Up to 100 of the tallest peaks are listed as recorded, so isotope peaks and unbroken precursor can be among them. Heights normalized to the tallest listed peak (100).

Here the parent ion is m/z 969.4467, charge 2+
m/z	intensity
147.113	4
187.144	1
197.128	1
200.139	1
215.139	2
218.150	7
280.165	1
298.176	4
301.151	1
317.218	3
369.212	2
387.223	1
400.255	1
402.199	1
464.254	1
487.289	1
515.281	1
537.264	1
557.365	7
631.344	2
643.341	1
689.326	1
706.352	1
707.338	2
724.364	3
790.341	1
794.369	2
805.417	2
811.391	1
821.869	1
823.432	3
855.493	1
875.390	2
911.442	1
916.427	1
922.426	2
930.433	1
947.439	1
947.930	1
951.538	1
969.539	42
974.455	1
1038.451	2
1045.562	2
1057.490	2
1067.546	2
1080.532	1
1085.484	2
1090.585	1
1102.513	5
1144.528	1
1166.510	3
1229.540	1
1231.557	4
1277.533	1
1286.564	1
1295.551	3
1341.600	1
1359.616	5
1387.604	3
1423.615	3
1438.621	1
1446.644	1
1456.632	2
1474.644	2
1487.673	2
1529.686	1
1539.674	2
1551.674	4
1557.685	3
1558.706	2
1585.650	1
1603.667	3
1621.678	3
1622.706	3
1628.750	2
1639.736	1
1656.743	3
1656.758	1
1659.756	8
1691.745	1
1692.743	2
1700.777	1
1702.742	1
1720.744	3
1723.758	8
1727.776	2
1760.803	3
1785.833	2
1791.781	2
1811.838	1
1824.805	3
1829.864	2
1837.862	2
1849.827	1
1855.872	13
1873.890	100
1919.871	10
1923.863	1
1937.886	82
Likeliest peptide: LTTAQQEGAYGSGTSM(ox)VAK, carrying a sodium ion in place of a proton (+21.982 Da) at an undetermined site, 0.90
Protein: PDGLE domain-containing protein (NCAV_0486, A0A2K5APZ8)
Species: Candidatus Nitrosocaldus
Observed mass: 1936.879 Da
Explained peaks: 147.113 is y1, 187.144 is a2, 197.128 is b2-H2O, 200.139 is y2-H2O, 215.139 is b2, 218.150 is y2, 298.176 is b3-H2O, 301.151 is internal TAQ, 317.218 is y3, 369.212 is b4-H2O, 387.223 is b4, 400.255 is y4-CH4SO, 402.199 is internal TTAQ, 464.254 is y4, 487.289 is a5, 515.281 is b5, 643.341 is b6, 794.369 is b7, 922.426 is b9, 1057.490 is a10, 1080.532 is y12-CH4SO, 1085.484 is b10, 1144.528 is y12, 1229.540 is b12, 1231.557 is y13-CH4SO, 1277.533 is y13-H2O, 1286.564 is b13, 1295.551 is y13, 1359.616 is a14, 1387.604 is b14, 1423.615 is y14, 1446.644 is a15, 1456.632 is b15-H2O, 1474.644 is b15, 1487.673 is y15-CH4SO, 1551.674 is y15, 1557.685 is b16-CH4SO, 1558.706 is y16-CH4SO, 1603.667 is b16-H2O, 1621.678 is b16, 1622.706 is y16, 1656.743 is b17-CH4SO, 1659.756 is y17-CH4SO, 1692.743 is a17, 1702.742 is b17-H2O, 1720.744 is b17, 1723.758 is y17, 1727.776 is b18-CH4SO, 1760.803 is y18-CH4SO, 1791.781 is b18, 1824.805 is y18, 1937.886 is parent

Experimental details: The sample originates from Candidatus Nitrosocaldus cavascurensis. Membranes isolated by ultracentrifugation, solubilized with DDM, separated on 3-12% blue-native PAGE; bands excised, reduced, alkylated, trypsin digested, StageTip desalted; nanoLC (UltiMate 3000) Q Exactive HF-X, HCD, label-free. Sample details: material: cell membrane fraction; medium: freshwater medium with 1 mM ammonium chloride and 1 mM pyruvate; setting: bioreactor batch culture at 68 °C, pH 7.0; extract: n-dodecyl-beta-D-maltoside solubilized membrane proteins, blue-native PAGE gel bands. The peptides come from proteins digested with trypsin. Multiply charged fragments may be listed at their singly charged m/z, since the data were charge-deconvoluted.